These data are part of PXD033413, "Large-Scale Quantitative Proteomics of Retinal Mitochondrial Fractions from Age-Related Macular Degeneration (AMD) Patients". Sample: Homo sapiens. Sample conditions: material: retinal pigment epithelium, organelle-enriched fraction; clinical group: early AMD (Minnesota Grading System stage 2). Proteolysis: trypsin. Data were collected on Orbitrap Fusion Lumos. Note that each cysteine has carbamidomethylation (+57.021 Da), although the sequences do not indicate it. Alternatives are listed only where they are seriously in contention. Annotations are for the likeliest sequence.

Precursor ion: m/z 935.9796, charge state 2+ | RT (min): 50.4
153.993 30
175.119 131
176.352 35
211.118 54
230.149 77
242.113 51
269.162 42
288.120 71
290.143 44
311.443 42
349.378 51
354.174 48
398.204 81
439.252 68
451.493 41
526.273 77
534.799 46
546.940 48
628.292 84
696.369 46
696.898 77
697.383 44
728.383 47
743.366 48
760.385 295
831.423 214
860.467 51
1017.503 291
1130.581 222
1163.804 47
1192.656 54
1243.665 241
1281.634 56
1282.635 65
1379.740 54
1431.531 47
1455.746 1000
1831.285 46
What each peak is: 175.119 = y1, 230.149 = internal-TK, 288.120 = b3, 290.143 = y2, 398.204 = b4-H2O, 439.252 = internal-PDIL, 526.273 = y4, 628.292 = b6, 696.369 = internal-PDILWA, 728.383 = y12^2+, 743.366 = y6-NH3, 760.385 = y6, 831.423 = y7, 1017.503 = y8, 1130.581 = y9, 1243.665 = y10, 1455.746 = y12
Candidate: (ac)-SGTKPDILWAPHHVDR, secure
Monoisotopic mass: 1869.9486 Da
Mass error: -2.1 ppm
Backbone bonds with an ion: 10 of 15
From protein: GATOR2 complex protein MIOS (MIOS, Q9NXC5)
Location: 2-17
Neutral mass: 1869.945 Da
Order taken from the database: S1-T3, P5-D6, P11-H12, H13-V14